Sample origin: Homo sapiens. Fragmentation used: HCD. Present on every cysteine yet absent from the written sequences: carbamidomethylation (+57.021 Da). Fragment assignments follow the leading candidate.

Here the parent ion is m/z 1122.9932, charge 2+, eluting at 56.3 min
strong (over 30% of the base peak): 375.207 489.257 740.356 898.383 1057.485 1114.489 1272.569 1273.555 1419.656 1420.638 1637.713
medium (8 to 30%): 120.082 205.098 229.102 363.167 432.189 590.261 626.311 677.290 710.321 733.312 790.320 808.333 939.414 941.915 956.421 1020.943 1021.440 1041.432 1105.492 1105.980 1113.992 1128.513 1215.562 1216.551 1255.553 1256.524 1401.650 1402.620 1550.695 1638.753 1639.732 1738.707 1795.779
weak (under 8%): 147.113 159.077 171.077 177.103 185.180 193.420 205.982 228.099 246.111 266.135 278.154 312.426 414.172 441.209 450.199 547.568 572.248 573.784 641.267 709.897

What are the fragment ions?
{"147.113": "y1 +K", "278.154": "y2 +M", "375.207": "y3 +P", "489.257": "y4 +N", "626.311": "y5 +H", "740.356": "y6 +N", "956.421": "y8 +TD", "1057.485": "y9 +T", "1128.513": "y10 +A", "1215.562": "y11 +S", "1272.569": "y12 +G", "1419.656": "y13 +F", "710.321": "y13++", "1550.695": "y14 +M", "1637.713": "y15 +S", "1795.779": "y17 +GT", "898.383": "y17++", "941.915": "y18++ +S", "1020.943": "y20++ +GT", "205.098": "b2 +GF", "363.167": "b4 +GT", "450.199": "b5 +S", "939.414": "y8-NH3", "1255.553": "y12-NH3", "1402.620": "y13-NH3", "432.189": "b5-H2O", "590.261": "b7-H2O", "677.290": "b8-H2O", "808.333": "b9-H2O", "1738.707": "b18-H2O", "1041.432": "b21-NH3++", "177.103": "a2", "1113.992": "precursor-H2O++", "1114.489": "precursor-NH3++", "159.077": "int. GT", "228.099": "int. GTS-H2O", "229.102": "int. PM", "246.111": "int. GTS", "120.082": "imm(F)", "1021.440": "y20++ isotope"}

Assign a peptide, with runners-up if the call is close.
GFGTSGTSMFGSATTDNHNPMK (prob. 99%)

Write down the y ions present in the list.
y1, y2, y3, y4, y5, y6, y8, y9, y10, y11, y12, y13, y14, y15, y17, y18 and y20.

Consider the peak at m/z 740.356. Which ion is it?
Peak m/z 740.356 -> y6: the last 6 residues (NHNPMK), charge 1+.

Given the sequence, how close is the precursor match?
Calculated m/z: 1122.9861; error: +6.4 ppm.